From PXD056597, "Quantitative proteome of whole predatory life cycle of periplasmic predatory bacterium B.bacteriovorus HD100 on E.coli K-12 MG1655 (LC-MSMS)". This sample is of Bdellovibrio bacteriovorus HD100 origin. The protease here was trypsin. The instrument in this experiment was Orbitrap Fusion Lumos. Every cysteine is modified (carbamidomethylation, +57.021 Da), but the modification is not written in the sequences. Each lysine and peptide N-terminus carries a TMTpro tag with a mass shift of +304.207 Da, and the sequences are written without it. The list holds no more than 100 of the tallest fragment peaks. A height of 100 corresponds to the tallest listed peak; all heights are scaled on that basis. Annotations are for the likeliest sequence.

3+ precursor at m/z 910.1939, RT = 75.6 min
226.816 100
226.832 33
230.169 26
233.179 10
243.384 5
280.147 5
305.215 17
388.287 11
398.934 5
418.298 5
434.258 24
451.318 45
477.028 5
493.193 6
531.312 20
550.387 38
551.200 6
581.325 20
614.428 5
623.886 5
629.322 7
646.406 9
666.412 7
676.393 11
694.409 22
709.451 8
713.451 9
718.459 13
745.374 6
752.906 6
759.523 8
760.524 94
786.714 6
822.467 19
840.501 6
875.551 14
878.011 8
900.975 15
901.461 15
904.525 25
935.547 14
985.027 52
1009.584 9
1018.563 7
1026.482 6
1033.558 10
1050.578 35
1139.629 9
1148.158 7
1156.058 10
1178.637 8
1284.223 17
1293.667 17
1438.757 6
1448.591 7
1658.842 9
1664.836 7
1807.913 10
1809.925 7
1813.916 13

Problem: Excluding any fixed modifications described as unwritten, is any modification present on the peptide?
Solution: No, none.

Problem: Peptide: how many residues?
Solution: 15 residues long.

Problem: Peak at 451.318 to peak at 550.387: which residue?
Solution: That is a gap of 99.069, so it matches valine (V) (residue mass 99.068).

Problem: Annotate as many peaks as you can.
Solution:
| m/z | ion |
|---|---|
| 451.318 | y1 |
| 550.387 | y2 |
| 760.524 | y4 |
| 875.551 | y5 |
| 718.459 | y7++ |
| 1148.158 | y14++ |
| 434.258 | b1 |
| 581.325 | b2 |
| 694.409 | b3 |
| 822.467 | b4 |
| 935.547 | b5 |
| 1050.578 | b6 |
| 1178.637 | b7 |
| 1293.667 | b8 |
| 985.027 | b11++ |
| 1033.558 | b12++ |
| 1139.629 | b14++ |
| 709.451 | y7-H2O++ |
| 676.393 | b3-H2O |
| 666.412 | a3 |
| 904.525 | precursor-NH3+++ |
| 305.215 | intact tag |

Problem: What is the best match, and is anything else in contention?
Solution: EFLQLDQDQKDPIVK [99%]